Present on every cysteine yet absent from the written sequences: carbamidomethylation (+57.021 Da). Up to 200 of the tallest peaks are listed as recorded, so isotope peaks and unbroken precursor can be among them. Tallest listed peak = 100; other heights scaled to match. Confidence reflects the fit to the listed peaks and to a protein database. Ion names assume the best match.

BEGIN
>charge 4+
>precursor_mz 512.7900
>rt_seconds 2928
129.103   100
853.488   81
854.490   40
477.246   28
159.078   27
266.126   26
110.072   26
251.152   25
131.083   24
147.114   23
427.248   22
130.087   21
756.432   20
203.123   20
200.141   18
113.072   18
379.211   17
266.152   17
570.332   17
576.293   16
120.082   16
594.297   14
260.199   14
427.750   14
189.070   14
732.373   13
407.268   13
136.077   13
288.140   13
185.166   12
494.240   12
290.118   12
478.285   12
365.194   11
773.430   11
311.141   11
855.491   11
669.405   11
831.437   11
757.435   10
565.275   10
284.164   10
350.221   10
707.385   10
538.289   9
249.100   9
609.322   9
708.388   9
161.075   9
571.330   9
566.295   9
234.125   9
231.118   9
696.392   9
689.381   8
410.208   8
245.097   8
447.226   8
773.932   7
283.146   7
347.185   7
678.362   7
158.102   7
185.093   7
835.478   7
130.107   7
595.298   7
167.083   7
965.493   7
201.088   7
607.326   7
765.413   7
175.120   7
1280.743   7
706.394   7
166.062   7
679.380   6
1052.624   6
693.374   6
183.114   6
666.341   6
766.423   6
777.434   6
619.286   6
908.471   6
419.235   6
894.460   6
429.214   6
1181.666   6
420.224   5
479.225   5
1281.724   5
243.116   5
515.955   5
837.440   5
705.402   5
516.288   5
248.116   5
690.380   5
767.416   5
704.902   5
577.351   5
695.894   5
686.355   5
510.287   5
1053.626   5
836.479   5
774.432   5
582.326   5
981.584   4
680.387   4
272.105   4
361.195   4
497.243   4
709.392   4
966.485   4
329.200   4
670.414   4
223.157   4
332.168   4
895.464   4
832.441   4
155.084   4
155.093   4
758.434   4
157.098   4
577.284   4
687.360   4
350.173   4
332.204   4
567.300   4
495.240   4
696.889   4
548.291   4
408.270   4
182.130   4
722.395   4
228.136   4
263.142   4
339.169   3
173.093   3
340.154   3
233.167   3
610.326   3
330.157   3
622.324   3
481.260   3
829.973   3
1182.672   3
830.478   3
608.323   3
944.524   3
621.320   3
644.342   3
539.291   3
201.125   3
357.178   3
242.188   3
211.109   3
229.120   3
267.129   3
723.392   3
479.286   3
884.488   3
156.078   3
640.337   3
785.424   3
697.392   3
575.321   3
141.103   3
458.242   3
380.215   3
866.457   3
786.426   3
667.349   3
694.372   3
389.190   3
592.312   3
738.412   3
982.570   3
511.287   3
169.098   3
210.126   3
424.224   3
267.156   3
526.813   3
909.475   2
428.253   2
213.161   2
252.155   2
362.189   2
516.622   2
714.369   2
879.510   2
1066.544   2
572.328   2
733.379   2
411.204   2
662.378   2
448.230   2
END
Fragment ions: 147.114 y1 +K, 260.199 y2 +I, 407.268 y3 +F, 570.332 y4 +Y, 669.405 y5 +V, 756.432 y6 +S, 853.488 y7 +P, 427.248 y7 2+, 981.584 y8 +K, 1052.624 y9 +A, 526.813 y9 2+, 1181.666 y10 +E, 1280.743 y11 +V, 704.902 y12 2+ +Q, 773.430 y13 2+ +H, 515.955 y13 3+, 829.973 y14 2+ +I, 879.510 y15 2+ +V, 159.078 b2 +TG, 290.118 b3 +M, 389.190 b4 +V, 866.457 b8, 1066.544 b10 +EA, 894.460 b16 2+, 129.103 y1-H2O, 130.087 y1-NH3, 242.188 y2-H2O, 835.478 y7-H2O, 582.326 y10-H2O 2+, 695.894 y12-H2O 2+, 696.392 y12-NH3 2+, 272.105 b3-H2O, 621.320 b6-H2O, 131.083 a2, 361.195 a4, 266.152 int. PSV-H2O, 284.164 int. PSV, 288.140 int. GMV, 339.169 int. QVE-H2O, 350.173 int. SVY, 350.221 int. VIH, 357.178 int. QVE, 365.194 int. HQV, 379.211 int. IHQ, 410.208 int. VYF, 424.224 int. YFI, 428.253 int. VEAK, 447.226 int. PSVY, 481.260 int. MVIH, 494.240 int. HQVE, 497.243 int. SVYF, 594.297 int. PSVYF, 707.385 int. PSVYFI, 110.072 Imm-H, 120.082 Imm-F, 136.077 Imm-Y, 130.107 y1-H2O iso1, 267.156 int. PSV-H2O iso1, 380.215 int. IHQ iso1, 408.270 y3 iso1, 427.750 y7 2+ iso1, 448.230 int. PSVY iso1, 495.240 int. HQVE iso1, 516.288 y13 3+ iso1, 516.622 y13 3+ iso2, 595.298 int. PSVYF iso1, 622.324 b6-H2O iso1, 670.414 y5 iso1, 696.889 y12-NH3 2+ iso1, 697.392 y12-NH3 2+ iso2, 705.402 y12 2+ iso1, 708.388 int. PSVYFI iso1, 709.392 int. PSVYFI iso2, 757.435 y6 iso1, 758.434 y6 iso2, 773.932 y13 2+ iso1, 774.432 y13 2+ iso2, 830.478 y14 2+ iso1, 836.479 y7-H2O iso1, 854.490 y7 iso1, 855.491 y7 iso2, 1053.626 y9 iso1, 1182.672 y10 iso1
Candidate sequences:
1) TGMVIHQVEAKPSVYFIK selected as M+1, 0.90
Mods: none
Elemental formula: C95H151N23O25S
Theoretical neutral mass: 2046.0972 Da
Intensity explained: 55%
Bonds covered: 16 of 17
Observed mass: 2047.131 Da (M+1 peak)

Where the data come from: Sample source (organism): Homo sapiens. Digest: trypsin. Spectra were acquired by HCD fragmentation.